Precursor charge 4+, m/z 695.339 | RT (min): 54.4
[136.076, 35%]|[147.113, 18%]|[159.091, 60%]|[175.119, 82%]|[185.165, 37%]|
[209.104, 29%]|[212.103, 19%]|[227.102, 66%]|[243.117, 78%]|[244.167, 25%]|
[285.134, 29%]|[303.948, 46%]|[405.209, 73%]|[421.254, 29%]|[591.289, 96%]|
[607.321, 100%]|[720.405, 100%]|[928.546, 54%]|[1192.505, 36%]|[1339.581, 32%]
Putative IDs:
1. VLAHADIPELGSVHFDEDELWTER (0.90)
Theoretical neutral mass: 2777.3297 Da | Source protein: Matrix metalloproteinase-19 (MMP19, A0A9L0TG68) | Taxon: Equus caballus
Labelled peaks:
[136.076, 35%] [unassigned]|[147.113, 18%] [unassigned]|[159.091, 60%] [immonium W]|[175.119, 82%] [y1]|[185.165, 37%] [a2]|
[209.104, 29%] [internal-AH]|[212.103, 19%] [unassigned]|[227.102, 66%] [internal-PE]|[243.117, 78%] [unassigned]|[244.167, 25%] [unassigned]|
[285.134, 29%] [internal-HF]|[303.948, 46%] [unassigned]|[405.209, 73%] [y3]|[421.254, 29%] [b4]|[591.289, 96%] [y4]|
[607.321, 100%] [b6]|[720.405, 100%] [b7]|[928.546, 54%] [unassigned]|[1192.505, 36%] [y9]|[1339.581, 32%] [y10]

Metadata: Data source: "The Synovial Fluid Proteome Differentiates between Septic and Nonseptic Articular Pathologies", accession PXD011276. The sample was obtained from Equus caballus. Synovial fluid treated with hyaluronidase, low-abundance proteins enriched with ProteoMiner beads, on-bead trypsin digestion with RapiGest; nano-LC C18 2 h gradient, Q Exactive HF positive DDA top12 HCD; Progenesis QI label-free quantification. The sample: material: synovial fluid; health: osteochondrosis; extract: ProteoMiner low-abundance protein enrichment, on-bead tryptic digest. The proteins underwent trypsin digestion.